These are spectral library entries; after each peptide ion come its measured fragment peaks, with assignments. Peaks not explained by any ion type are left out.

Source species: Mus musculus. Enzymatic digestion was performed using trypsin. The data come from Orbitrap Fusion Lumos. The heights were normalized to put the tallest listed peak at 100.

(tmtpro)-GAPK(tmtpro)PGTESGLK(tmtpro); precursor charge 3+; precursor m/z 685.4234
mz=305.217 int=57 (intact tag)
mz=362.240 int=35 (b1+)
mz=405.278 int=27 (a2+)
mz=433.277 int=57 (b2+)
mz=451.320 int=78 (y1+)
mz=481.824 int=41 (b4++)
mz=621.428 int=36 (y3+)
mz=708.455 int=46 (y4+)
mz=811.503 int=30 (y10++)
mz=1092.630 int=100 (y8+)
Probability correct: 0.99

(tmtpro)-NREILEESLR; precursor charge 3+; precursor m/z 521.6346
mz=102.055 int=21 (immonium E)
mz=112.088 int=20 (immonium R-NH3)
mz=158.094 int=22 (y1-NH3+)
mz=173.130 int=10 (SL-CO internal)
mz=175.120 int=100 (y1+)
mz=201.124 int=8 (SL internal)
mz=271.179 int=10 (y2-NH3+)
mz=288.183 int=9 (b2++)
mz=305.215 int=18 (intact tag)
mz=352.705 int=8 (b3++)
mz=375.238 int=31 (y3+)
mz=419.257 int=7 (b1+)
mz=465.786 int=8 (b5++)
mz=504.278 int=39 (y4+)
mz=530.309 int=11 (b6++)
mz=558.336 int=17 (b2-NH3+)
mz=594.832 int=30 (b7++)
mz=615.320 int=7 (y5-H2O+)
mz=629.345 int=18 (b8-H2O++)
mz=633.323 int=37 (y5+)
mz=638.353 int=18 (b8++)
mz=687.376 int=40 (b3-NH3+)
mz=746.406 int=57 (y6+)
mz=800.466 int=10 (b4-NH3+)
mz=859.492 int=36 (y7+)
mz=970.528 int=7 (y8-H2O+)
mz=988.539 int=33 (y8+)
Probability correct: 0.99